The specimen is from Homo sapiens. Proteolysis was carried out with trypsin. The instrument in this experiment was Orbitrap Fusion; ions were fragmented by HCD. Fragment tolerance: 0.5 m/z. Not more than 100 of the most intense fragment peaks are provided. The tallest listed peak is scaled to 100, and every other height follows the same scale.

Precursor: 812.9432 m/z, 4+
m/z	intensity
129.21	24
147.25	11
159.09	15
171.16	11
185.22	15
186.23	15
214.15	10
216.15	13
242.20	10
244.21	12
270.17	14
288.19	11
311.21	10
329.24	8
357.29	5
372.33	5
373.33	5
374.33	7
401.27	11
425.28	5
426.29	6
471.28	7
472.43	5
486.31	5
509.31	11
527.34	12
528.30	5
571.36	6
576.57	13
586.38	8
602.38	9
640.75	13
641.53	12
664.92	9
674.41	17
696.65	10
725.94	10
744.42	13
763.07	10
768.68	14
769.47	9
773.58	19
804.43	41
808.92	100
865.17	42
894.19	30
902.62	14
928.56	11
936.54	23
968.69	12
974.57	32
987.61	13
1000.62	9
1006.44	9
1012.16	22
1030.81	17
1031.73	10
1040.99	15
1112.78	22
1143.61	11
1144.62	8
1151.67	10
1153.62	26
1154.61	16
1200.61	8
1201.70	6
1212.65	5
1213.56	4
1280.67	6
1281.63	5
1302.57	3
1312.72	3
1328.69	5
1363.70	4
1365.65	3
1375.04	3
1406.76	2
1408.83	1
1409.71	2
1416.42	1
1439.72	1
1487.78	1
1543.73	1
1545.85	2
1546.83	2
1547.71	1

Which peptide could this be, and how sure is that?
1) QSINTIESLKDVKDAVVQHSQLAAAVENLK, probability 0.99

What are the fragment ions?
147.25: y1; 216.15: b2; 242.20: y2-H2O; 311.21: b3-H2O; 329.24: b3; 357.29: y3-NH3; 374.33: y3; 425.28: b4-H2O; 426.29: b4-NH3; 486.31: y4-NH3; 527.34: b5-NH3; 528.30: b5-NH3+i; 602.38: y5; 664.92: b12^2; 674.41: y19^3; 744.42: y7; 804.43: y15^2; 865.17: y24^3; 902.62: y25^3; 928.56: y9; 936.54: y26^3; 974.57: y27^3; 1012.16: y28^3; 1040.99: y29^3; 1143.61: y11; 1144.62: y11+i; 1212.65: b11-NH3; 1213.56: b11-NH3+i; 1280.67: y12; 1281.63: y12+i; 1328.69: b12; 1408.83: y13